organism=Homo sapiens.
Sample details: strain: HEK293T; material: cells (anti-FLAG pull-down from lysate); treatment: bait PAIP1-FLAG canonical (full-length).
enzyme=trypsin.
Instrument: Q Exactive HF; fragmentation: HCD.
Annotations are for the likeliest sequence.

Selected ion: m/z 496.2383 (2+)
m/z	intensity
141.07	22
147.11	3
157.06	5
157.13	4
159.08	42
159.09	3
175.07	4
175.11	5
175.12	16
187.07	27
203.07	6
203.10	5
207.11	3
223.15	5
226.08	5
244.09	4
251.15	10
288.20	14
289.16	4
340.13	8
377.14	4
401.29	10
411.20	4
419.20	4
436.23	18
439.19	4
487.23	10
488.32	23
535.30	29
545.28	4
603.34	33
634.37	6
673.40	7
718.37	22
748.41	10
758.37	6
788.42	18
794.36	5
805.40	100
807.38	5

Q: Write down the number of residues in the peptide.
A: The peptide is 9 residues long.

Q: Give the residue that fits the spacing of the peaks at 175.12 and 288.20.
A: Gap: 113.08 | Match: leucine or isoleucine (L/I) | Residue mass: 113.08

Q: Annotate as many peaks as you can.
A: y1 +R 175.12 | y2 +L 288.20 | y3 +I 401.29 | y4 +S 488.32 | y5 +D 603.34 | y6 +D 718.37 | y7 +S 805.40 | b2 +GE 187.07 | a2 159.08 | precursor-H2O 2+ 487.23 | internal SD-CO 175.07 | internal SD 203.07

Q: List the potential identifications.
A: GESDDSILR
Match confidence: confident
Other possibilities: n/a

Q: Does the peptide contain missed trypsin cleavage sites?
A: No missed cleavages.

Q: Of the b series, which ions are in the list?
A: b2.

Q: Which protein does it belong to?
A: Small ribosomal subunit protein eS21 (RPS21, P63220), residues 63 to 71.